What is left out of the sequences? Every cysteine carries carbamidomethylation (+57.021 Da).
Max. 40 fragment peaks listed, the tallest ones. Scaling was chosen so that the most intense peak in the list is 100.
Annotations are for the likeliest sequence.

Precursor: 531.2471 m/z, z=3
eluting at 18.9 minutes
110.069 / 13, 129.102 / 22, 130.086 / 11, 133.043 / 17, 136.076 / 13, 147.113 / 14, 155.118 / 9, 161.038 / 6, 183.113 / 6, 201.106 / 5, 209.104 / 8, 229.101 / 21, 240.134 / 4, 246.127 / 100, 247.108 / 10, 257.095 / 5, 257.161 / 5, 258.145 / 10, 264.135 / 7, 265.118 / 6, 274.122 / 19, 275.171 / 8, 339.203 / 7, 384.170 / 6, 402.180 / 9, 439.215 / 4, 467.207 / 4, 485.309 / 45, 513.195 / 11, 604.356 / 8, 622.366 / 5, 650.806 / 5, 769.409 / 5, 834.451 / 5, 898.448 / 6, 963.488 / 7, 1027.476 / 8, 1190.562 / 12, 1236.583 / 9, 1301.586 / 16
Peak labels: 246.127 a2 | 485.309 y4 | 129.102 y1-18 | 274.122 b2 | 133.043 a1 | 1301.586 y10-17 | 147.113 y1 | 136.076 imm. Y | 110.069 imm. H | 1190.562 y9 | 130.086 y1-17 | 258.145 y2-17 | 402.180 b3 | 1027.476 y8 | 275.171 y2 | 339.203 internal-PLQ | 963.488 y8-64 | 384.170 b3-18 | 898.448 y7 | 622.366 y5 | 834.451 y7-64 | 257.161 y2-18 | 650.806 y10-18^2 | 769.409 y6
Likeliest peptide: CLQYEEM[+15.9949]HPLQK
Conf.: 0.99
Elemental formula: C68H106N18O22S2
Calculated monoisotopic mass: 1590.7170 Da
Mass error: +1.5 ppm
Intensity explained: 75%
Backbone bonds with an ion: 9 of 11
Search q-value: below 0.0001
From protein: Mannose-1-phosphate guanyltransferase (SMACR_08304, A0A8S8ZQ17)
Taxon: Sordaria macrospora
Residues whose order the peaks leave open: C1-L2, P9-L10

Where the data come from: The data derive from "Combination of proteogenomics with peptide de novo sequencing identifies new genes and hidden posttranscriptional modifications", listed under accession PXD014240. Species sampled: Sordaria macrospora. Recorded for this sample: strain: R19027 (wild type); genotype: wild type; genome: PRJNA391581; material: mycelium; time: 7 days; medium: BMM liquid medium; method: trypsin digestion, pH 8. Protein digestion was performed with trypsin.